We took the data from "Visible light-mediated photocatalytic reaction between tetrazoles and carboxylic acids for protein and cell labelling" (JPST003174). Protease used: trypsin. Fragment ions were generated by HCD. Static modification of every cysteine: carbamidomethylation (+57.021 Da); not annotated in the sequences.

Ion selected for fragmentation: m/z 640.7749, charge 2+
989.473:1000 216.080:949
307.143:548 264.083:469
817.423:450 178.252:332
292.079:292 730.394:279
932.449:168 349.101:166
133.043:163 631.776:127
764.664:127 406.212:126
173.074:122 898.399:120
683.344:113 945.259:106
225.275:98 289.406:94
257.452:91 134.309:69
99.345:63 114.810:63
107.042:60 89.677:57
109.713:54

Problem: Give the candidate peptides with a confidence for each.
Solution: CMGDSGGPLVCK
Probability: 0.99

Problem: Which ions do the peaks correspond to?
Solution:
133.043,a1
264.083,a2
292.079,b2
307.143,y2
349.101,b3
406.212,y3
631.776,precursor-H2O²⁺
730.394,y7
817.423,y8
932.449,y9
989.473,y10